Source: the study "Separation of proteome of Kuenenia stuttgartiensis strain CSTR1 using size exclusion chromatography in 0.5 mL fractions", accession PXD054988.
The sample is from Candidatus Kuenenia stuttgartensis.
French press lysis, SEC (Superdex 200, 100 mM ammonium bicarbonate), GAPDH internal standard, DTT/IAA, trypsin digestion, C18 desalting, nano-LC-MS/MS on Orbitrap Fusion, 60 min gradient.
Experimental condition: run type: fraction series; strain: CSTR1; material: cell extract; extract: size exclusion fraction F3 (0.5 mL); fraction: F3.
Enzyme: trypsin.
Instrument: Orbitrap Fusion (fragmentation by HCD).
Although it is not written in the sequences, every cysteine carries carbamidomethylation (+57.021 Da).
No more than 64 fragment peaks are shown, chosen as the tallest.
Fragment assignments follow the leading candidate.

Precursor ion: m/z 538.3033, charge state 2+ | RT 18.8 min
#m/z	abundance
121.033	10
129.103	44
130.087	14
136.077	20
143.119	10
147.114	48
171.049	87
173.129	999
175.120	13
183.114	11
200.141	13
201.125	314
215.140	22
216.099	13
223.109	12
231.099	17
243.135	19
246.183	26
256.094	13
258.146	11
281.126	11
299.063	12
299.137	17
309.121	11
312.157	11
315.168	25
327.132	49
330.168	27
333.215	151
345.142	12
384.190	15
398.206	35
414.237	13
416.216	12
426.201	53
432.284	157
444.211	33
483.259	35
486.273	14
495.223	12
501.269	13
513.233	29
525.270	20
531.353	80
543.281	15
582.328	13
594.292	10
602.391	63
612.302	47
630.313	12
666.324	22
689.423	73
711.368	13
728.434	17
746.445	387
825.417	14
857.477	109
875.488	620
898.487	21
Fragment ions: y1-H2O at 129.103 | y1-NH3 at 130.087 | y1 at 147.114 | a2 at 173.129 | b2-H2O at 183.114 | b2 at 201.125 | int(LE-CO) at 215.140 | int(GSA) at 216.099 | int(LE) at 243.135 | y2 at 246.183 | int(SAV) at 258.146 | b3-H2O at 312.157 | int(GSAV) at 315.168 | b3 at 330.168 | y3 at 333.215 | int(EGSA) at 345.142 | y4 at 432.284 | y10-NH3++ at 486.273 | y5 at 531.353 | y6 at 602.391 | y7 at 689.423 | y8-H2O at 728.434 | y8 at 746.445 | y9-H2O at 857.477 | y9 at 875.488
Possible identities:
  SLEGSAVVSVK	very high, 99%
Modifications: none
Calculated monoisotopic mass: 1074.5921 Da
Intensity explained: 82%
Bond coverage: 9 of 10
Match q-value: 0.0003
Species: Kuenenia stuttgartiensis
Neutral mass: 1074.592 Da
Specificity: one end was not made by the enzyme